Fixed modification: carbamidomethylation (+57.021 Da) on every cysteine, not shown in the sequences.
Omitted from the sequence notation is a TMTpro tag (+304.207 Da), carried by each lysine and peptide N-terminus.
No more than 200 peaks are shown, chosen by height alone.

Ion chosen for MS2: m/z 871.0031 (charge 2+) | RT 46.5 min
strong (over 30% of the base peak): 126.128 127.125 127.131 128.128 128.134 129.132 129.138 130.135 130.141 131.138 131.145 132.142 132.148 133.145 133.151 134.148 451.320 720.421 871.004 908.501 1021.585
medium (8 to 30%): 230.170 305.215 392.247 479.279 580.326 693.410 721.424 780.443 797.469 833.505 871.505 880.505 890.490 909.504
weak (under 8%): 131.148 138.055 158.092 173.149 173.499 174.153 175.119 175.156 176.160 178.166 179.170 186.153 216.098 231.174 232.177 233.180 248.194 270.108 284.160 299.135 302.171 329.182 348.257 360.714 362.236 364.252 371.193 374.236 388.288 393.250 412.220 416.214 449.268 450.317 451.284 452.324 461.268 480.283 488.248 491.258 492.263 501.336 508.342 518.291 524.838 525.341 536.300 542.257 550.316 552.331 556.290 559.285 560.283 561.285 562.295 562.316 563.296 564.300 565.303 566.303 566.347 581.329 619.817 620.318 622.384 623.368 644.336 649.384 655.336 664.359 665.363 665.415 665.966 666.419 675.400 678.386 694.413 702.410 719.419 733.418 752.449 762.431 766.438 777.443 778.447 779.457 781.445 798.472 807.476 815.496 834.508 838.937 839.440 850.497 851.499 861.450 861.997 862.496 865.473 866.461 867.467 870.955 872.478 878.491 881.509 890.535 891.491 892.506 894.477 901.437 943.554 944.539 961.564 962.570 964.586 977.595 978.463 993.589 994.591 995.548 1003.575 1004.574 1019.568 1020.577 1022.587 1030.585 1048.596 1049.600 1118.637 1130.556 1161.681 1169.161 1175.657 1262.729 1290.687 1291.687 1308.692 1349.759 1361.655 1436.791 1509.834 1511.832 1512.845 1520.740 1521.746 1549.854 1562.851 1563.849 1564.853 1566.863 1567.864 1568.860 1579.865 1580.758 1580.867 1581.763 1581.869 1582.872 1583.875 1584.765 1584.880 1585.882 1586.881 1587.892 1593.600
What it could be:
* SSTLSQLPGDK, probability 99%
Chemical formula: C63[13C]14H131N15[15N]4O25
Monoisotopic mass: 1739.9915 Da
Mass error: +0.1 ppm
Matched intensity: 85%
Bonds covered: 10 of 10
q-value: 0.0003
Protein match: C-Jun-amino-terminal kinase-interacting protein 4 (Spag9, A0A0G2K6E8)
Residues: 597-607
Organism: Rattus norvegicus
Annotated peaks: 720.421 is y4, 130.135 is reporter ion, 128.134 is reporter ion, 127.131 is reporter ion, 129.138 is reporter ion, 129.132 is reporter ion, 133.145 is reporter ion, 126.128 is reporter ion, 132.148 is reporter ion, 127.125 is reporter ion, 128.128 is reporter ion, 131.138 is reporter ion, 130.141 is reporter ion, 908.501 is b6, 134.148 is reporter ion, 451.320 is y1, 133.151 is reporter ion, 131.145 is reporter ion, 132.142 is reporter ion, 871.004 is parent++, 1021.585 is b7, 580.326 is b3, 693.410 is b4, 305.215 is whole tag, 871.505 is parent++ 13C, 833.505 is y5, 890.490 is b6-H2O, 392.247 is b1, 780.443 is b5, 721.424 is y4 13C, 479.279 is b2, 880.505 is a6, 909.504 is b6 13C, 1048.596 is y7, 1022.587 is b7 13C, 566.347 is y2, 665.415 is a4, 993.589 is a7, 623.368 is y3, 862.496 is parent-NH3++, 552.331 is a3, 562.316 is b3-H2O, 762.431 is b5-H2O, 452.324 is y1 13C, 861.997 is parent-H2O++, 364.252 is a1, 675.400 is b4-H2O, 1290.687 is b10, 702.410 is y4-H2O, 891.491 is b6-H2O 13C, 781.445 is b5 13C, 834.508 is y5 13C, 961.564 is y6, 451.284 is a2, 944.539 is y6-NH3, 752.449 is a5, 694.413 is b4 13C, 1291.687 is b10 13C, 329.182 is int. LSQ, 1161.681 is y8, 216.098 is int. SQ, 461.268 is b2-H2O, 581.329 is b3 13C, 270.108 is int. PGD, 881.509 is a6 13C, 1175.657 is b9, 1349.759 is y10, 1030.585 is y7-H2O, 284.160 is int. STL-H2O, 962.570 is y6 13C, 815.496 is y5-H2O, 666.419 is a4 13C, 943.554 is y6-H2O, 1262.729 is y9, 480.283 is b2 13C, 1003.575 is b7-H2O, 994.591 is a7 13C, 1118.637 is b8, 302.171 is int. STL, 1049.600 is y7 13C, 1004.574 is b7-H2O 13C, 393.250 is b1 13C, 131.148 is reporter ion

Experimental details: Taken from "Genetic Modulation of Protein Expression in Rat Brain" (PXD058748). The material is from Rattus norvegicus. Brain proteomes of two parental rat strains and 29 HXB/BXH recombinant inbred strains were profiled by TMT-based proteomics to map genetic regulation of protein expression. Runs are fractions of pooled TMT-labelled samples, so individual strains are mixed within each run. Recorded for this sample: material: whole brain. Cleaved with trypsin. The instrument in this experiment was Orbitrap Fusion; ions were fragmented by HCD.